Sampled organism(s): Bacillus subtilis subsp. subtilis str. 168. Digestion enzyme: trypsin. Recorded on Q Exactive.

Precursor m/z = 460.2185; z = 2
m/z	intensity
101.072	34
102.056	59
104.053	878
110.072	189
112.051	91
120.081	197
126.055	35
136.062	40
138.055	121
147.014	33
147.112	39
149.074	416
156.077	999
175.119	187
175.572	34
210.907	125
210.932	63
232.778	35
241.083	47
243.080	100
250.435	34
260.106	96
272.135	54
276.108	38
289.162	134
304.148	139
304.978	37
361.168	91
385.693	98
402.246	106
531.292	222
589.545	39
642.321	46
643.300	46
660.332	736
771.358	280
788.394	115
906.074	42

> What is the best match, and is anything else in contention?
* MQEEINR, 99%

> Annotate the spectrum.
175.12 → y(1)
289.16 → y(2)
402.25 → y(3)
531.29 → y(4)
660.33 → y(5)
788.39 → y(6)
260.11 → b(2)
272.14 → y(2)-NH3
642.32 → y(5)-H2O
643.30 → y(5)-NH3
771.36 → y(6)-NH3
385.69 → y(6)-H2O++
243.08 → b(2)-NH3
101.07 → immonium Q
102.06 → immonium E
104.05 → immonium M

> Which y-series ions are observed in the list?
y1, y2, y3, y4, y5 and y6.

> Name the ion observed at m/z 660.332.
Peak m/z 660.332 -> y(5): the last 5 residues (EEINR), charge 1+.

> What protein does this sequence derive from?
Dynamin-like protein A (dynA, P54159), residues 326 to 332.